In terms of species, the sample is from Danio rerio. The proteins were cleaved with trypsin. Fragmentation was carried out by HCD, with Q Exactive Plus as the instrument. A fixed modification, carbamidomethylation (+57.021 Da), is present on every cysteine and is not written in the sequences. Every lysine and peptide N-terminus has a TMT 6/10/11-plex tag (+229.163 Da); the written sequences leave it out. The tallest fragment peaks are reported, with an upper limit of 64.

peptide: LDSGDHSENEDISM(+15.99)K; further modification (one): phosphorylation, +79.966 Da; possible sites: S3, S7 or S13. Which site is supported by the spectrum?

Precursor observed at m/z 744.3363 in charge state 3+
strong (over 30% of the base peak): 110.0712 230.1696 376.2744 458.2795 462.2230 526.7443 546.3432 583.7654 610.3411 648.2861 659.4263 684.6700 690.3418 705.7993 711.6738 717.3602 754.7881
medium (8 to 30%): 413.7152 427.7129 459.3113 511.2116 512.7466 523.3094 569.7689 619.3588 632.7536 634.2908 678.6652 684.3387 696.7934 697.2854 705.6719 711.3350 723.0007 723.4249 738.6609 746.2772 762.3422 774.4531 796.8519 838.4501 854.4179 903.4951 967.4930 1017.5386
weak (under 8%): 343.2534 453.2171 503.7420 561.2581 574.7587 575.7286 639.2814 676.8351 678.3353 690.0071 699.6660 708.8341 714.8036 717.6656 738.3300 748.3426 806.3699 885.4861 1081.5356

Placement on S7 fits b6(2+) at 427.7129, b5 at 717.3602 and b6 at 854.4179; placement on S3 does not. y3 at 610.3411, y4 at 723.4249 and b11(2+) at 754.7881 will fit S7 but will not fit S13. The modified residue is S7: LDSGDHS(+79.97)ENEDISM(+15.99)K.

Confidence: confident
Matched peaks:
* 110.0712 = immonium H
* 230.1696 = tag ion
* 343.2534 = b1
* 376.2744 = y1
* 427.7129 = b6(2+)
* 458.2795 = b2
* 459.3113 = y2-64
* 462.2230 = b7-98(2+)
* 511.2116 = b7(2+)
* 523.3094 = y2
* 526.7443 = b8-98(2+)
* 546.3432 = y3-64
* 575.7286 = b8(2+)
* 583.7654 = b9-98(2+)
* 610.3411 = y3
* 632.7536 = b9(2+)
* 648.2861 = b10-98(2+)
* 659.4263 = y4-64
* 705.7993 = b11-98(2+)
* 708.8341 = y10-98(2+)
* 711.6738 = prec-98(3+)
* 717.3602 = b5
* 723.0007 = prec-64(3+)
* 723.4249 = y4
* 738.3300 = prec-18(3+)
* 738.6609 = prec-17(3+)
* 746.2772 = b11-17(2+)
* 754.7881 = b11(2+)
* 762.3422 = b12-98(2+)
* 774.4531 = y5-64
* 838.4501 = y5
* 854.4179 = b6
* 903.4951 = y6-64
* 967.4930 = y6
* 1017.5386 = y7-64
* 1081.5356 = y7